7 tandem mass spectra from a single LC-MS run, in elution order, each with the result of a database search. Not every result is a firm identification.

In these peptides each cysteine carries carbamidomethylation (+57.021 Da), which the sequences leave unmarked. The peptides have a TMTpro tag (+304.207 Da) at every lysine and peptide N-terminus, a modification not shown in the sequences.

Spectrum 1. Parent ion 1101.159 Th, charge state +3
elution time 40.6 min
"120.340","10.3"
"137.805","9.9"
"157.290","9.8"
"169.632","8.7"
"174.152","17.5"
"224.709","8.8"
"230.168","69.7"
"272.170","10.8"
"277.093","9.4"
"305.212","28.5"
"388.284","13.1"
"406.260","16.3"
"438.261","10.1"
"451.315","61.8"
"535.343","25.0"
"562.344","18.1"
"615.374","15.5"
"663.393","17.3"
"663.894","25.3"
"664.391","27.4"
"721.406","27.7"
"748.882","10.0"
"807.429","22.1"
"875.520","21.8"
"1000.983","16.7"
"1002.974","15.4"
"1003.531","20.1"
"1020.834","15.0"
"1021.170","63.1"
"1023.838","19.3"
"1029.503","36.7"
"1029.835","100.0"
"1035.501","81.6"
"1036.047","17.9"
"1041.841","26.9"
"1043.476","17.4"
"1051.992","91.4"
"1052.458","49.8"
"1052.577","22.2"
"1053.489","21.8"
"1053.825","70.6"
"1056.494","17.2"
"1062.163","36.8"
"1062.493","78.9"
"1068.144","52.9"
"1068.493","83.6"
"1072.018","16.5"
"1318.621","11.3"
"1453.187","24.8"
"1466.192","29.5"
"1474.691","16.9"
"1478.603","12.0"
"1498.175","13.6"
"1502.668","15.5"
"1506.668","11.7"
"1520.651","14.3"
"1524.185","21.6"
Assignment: TGVTS[Phospho]TSDS[Phospho]EEEGDDQEGEKK with an M+1 precursor (0.50); or TGVTS[Phospho]TS[Phospho]DSEEEGDDQEGEKK with an M+1 precursor (0.10); or TGVTST[Phospho]SDS[Phospho]EEEGDDQEGEKK with an M+1 precursor (0.10); or TGVTSTS[Phospho]DS[Phospho]EEEGDDQEGEKK with an M+1 precursor (0.05); or something unlisted (0.25)
The site of the modification is ambiguous.
Ion assignments (top candidate):
1035.501	y13-H3PO4^2
451.315	y1
305.212	intact tag
721.406	y7^2
664.391	y6^2 iso1
663.894	y6^2
535.343	y4^2
807.429	y9^2
562.344	b3
663.393	b4
1000.983	y12^2
406.260	b1

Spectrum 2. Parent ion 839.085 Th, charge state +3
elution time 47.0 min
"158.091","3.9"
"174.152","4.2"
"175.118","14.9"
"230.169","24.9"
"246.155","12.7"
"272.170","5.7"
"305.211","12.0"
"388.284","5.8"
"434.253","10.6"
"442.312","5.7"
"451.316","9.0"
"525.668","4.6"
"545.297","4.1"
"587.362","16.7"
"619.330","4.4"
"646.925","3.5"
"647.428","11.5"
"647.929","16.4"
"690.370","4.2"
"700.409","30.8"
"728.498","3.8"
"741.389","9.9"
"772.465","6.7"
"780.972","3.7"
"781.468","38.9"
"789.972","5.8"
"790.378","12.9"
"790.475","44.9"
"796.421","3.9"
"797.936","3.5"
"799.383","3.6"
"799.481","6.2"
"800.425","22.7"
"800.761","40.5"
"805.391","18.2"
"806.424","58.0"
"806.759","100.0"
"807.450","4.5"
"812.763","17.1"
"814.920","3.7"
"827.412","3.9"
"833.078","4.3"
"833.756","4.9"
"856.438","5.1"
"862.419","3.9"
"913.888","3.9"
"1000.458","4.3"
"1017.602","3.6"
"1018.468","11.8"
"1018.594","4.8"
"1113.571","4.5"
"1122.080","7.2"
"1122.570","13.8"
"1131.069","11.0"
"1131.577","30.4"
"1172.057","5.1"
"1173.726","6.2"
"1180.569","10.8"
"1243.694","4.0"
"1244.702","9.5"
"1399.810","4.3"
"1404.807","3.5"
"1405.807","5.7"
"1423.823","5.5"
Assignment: EANAN[Deamidated]GS[Phospho]SPEPVKAVEAR (0.80); or something unlisted (0.20)
Ion assignments:
806.759	p-H3PO4^3 iso1
806.424	p-H3PO4^3
700.409	y10^2
805.391	b5
587.362	y8^2
175.118	y1
246.155	y2
305.211	intact tag
1018.468	b8-H3PO4
434.253	b1
1122.080	b17-H3PO4^2
1173.726	y8
619.330	b3
1399.810	y10
833.078	p-H2O^3
690.370	b4
545.297	y5
158.091	y1-NH3
827.412	y12^2
862.419	b6

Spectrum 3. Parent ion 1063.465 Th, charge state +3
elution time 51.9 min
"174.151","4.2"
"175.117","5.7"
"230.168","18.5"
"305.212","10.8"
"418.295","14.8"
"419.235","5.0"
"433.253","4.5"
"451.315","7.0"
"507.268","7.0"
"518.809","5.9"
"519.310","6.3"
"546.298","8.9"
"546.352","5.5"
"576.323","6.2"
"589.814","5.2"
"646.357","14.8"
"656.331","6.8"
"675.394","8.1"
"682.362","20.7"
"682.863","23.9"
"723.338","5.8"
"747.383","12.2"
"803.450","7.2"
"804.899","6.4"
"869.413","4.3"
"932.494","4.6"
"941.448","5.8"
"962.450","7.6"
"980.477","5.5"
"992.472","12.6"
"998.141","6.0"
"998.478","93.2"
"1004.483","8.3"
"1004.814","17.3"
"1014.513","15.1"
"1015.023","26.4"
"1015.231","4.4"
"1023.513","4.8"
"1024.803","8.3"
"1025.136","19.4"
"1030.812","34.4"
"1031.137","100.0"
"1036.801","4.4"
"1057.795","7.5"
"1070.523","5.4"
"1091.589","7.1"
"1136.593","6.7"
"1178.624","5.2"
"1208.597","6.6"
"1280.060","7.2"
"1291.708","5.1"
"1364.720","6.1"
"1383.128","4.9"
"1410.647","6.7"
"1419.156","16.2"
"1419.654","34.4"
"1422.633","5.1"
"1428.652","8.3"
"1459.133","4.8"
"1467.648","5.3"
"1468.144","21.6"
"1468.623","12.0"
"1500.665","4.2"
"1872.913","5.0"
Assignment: SDTDT[Phospho]GVCSGTDEDPDDKNAPFR with an M+1 precursor (0.40); or SDTDTGVCS[Phospho]GTDEDPDDKNAPFR with an M+1 precursor (0.30); or SDTDTGVCSGT[Phospho]DEDPDDKNAPFR with an M+1 precursor (0.10); or something unlisted (0.20)
The site of the modification is ambiguous.
Ion assignments (top candidate):
682.863	y9^2 iso1
682.362	y9^2
305.212	intact tag
507.268	b2
519.310	y6^2 iso1
576.323	y7^2
518.809	y6^2
723.338	b4
175.117	y1
419.235	y3

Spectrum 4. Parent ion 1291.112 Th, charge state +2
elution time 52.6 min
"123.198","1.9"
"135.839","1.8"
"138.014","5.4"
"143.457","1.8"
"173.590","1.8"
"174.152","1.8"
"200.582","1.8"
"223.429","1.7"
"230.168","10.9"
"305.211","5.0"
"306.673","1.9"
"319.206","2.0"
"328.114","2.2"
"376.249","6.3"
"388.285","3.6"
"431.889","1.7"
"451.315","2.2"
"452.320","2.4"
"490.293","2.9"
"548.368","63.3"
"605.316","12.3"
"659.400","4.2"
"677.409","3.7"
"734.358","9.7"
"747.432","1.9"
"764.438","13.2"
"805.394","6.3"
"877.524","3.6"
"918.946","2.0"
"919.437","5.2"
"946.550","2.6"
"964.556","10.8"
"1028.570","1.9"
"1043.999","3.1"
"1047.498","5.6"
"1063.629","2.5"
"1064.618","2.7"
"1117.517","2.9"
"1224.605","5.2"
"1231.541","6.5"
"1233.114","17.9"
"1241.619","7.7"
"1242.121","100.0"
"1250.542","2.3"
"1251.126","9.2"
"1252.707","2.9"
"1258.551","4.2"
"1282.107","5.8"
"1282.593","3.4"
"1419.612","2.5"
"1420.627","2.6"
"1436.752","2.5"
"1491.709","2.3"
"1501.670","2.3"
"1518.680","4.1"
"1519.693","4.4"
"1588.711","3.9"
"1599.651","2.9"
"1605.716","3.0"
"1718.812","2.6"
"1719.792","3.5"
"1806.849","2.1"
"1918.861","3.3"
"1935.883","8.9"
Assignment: ANDEANQS[Phospho]DTSVSLSEPK with an M+1 precursor (0.65); or ANDEANQSDTS[Phospho]VSLSEPK with an M+1 precursor (0.25); or ANDEANQSDT[Phospho]SVSLSEPK with an M+1 precursor (0.10)
The site of the modification is ambiguous.
Ion assignments (top candidate):
1242.121	p-H3PO4^2 iso1
548.368	y2
764.438	y4
605.316	b3
964.556	y6
734.358	b4
1241.619	p-H3PO4^2
1231.541	b9-H3PO4
376.249	b1
805.394	b5
1282.107	p-NH3^2
1047.498	b7
919.437	b6
305.211	intact tag
1519.693	b12-H3PO4 iso1
659.400	y3-H2O
1518.680	b12-H3PO4
677.409	y3
877.524	y5
1605.716	b13-H3PO4
1599.651	b12-NH3
490.293	b2
1718.812	b14-H3PO4
946.550	y6-H2O
1420.627	b11-H3PO4 iso1
1063.629	y7
1419.612	b11-H3PO4
451.315	y1

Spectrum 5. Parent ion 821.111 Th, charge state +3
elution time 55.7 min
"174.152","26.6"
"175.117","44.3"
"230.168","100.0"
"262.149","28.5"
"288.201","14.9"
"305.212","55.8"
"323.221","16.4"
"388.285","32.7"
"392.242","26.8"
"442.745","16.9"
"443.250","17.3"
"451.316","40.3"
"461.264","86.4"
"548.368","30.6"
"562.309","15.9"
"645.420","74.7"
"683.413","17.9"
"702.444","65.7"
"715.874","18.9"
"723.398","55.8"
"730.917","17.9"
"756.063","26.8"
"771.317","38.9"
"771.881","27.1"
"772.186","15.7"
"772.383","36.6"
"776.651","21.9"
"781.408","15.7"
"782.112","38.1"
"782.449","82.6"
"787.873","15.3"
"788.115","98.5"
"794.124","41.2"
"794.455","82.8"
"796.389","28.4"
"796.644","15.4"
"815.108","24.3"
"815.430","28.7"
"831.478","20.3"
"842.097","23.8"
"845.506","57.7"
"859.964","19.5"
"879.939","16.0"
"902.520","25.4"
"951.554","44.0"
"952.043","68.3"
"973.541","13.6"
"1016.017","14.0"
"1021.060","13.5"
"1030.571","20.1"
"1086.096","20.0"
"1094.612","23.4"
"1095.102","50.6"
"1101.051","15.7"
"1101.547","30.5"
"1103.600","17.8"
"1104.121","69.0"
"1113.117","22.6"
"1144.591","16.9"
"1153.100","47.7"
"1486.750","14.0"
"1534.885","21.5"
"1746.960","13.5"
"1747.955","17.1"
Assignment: SS[Phospho]PDGGLKGAAEGPPK with an M+1 precursor (0.98)
Monoisotopic mass: 2459.3243 Da
Ion assignments:
788.115	p-H3PO4^3
461.264	b2-H3PO4
645.420	y3
702.444	y4
845.506	y12^2
305.212	intact tag
951.554	y14^2
451.316	y1
771.317	b4
548.368	y2
815.430	b11^2
392.242	b1
902.520	y6
815.108	p-NH3^3
831.478	y5
1030.571	y8
715.874	b8^2
730.917	b10-H3PO4^2
443.250	y6-NH3^2
879.939	b12^2
973.541	y7

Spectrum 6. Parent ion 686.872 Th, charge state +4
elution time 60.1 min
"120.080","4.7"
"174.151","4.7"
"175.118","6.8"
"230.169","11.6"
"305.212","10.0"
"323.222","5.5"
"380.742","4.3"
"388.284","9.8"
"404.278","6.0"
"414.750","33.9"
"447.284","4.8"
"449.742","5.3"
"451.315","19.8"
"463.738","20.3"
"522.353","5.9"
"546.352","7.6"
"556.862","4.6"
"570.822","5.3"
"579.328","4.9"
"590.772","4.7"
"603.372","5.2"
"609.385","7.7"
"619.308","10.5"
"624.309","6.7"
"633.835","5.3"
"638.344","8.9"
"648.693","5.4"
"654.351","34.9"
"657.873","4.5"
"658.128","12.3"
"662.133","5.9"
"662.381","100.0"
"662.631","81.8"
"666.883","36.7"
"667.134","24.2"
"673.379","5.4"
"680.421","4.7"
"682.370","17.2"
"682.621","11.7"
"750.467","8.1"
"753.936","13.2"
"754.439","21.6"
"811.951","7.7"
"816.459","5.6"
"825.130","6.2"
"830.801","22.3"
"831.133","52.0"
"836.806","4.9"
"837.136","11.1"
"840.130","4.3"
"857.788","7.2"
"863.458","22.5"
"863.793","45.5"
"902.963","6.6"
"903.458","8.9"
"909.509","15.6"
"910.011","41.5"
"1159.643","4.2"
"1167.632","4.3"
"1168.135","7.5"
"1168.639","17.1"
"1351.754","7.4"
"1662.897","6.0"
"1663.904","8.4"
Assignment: VAQRS[Phospho]PVDSGTILREPTTK with an M+1 precursor (0.75); or something unlisted (0.25)
Ion assignments:
662.381	p-H3PO4^4 iso1
662.631	p-H3PO4^4 iso2
910.011	y14^2 iso1
414.750	b5-H3PO4^2
754.439	y11^2 iso1
463.738	b5^2
451.315	y1
682.370	p-NH3^4
909.509	y14^2
753.936	y11^2
682.621	p-NH3^4 iso1
619.308	b8^2
305.212	intact tag
750.467	y4
404.278	b1
662.133	p-H3PO4^4
603.372	b3

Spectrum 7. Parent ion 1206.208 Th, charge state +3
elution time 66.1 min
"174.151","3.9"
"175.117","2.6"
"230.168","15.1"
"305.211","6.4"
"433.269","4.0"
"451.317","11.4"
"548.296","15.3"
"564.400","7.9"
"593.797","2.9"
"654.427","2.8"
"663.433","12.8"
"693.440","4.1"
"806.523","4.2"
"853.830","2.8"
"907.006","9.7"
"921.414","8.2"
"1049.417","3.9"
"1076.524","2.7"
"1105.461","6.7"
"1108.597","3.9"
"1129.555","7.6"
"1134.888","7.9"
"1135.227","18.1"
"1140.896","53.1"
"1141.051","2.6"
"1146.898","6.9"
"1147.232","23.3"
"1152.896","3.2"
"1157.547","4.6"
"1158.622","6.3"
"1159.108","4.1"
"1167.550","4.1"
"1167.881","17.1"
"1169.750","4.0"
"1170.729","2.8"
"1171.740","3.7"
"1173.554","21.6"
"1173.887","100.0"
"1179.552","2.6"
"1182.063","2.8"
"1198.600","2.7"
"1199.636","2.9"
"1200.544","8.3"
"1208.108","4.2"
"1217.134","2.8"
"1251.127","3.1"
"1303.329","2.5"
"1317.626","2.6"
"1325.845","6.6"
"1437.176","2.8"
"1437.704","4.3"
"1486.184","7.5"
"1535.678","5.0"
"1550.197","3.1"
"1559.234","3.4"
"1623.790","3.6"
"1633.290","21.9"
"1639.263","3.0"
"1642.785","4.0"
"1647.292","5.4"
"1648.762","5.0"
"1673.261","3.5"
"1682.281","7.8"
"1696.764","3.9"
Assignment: QN[Deamidated]GS[Phospho]NDSDRY[Phospho]SDNEEDSKIELK (0.90)
Monoisotopic mass: 3615.6437 Da
Ion assignments:
1173.554	p-H3PO4^3
548.296	b2
663.433	y6^2
451.317	y1
907.006	y10^2
1200.544	p-NH3^3
564.400	y2
1129.555	y13^2
1486.184	y20-H3PO4^2
1105.461	b8-H3PO4
1325.845	y6
305.211	intact tag
806.523	y4
693.440	y3
433.269	b1
853.830	b12-H3PO4^2
654.427	y6-H2O^2
1198.600	y14-H2O^2

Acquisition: Species listed for the study: Homo sapiens and Bos taurus. Tryptic digests labelled with TMTpro, quenched/treated with Tris, hydroxylamine or methylamine (or methanol, ammonium hydroxide for protein mix, 3 h); channels pooled and phosphopeptides enriched with magnetic Zr IMAC beads; LC-MS/MS on Orbitrap Ascend. The sample: strain: Expi293; material: cell line tryptic peptides; treatment: pooled quench conditions; extract: phosphopeptide enriched (Zr IMAC); pooled channels: Tris, hydroxylamine, methylamine quench. Proteolytic enzyme: trypsin. Which instrument and fragmentation? Orbitrap Ascend and HCD.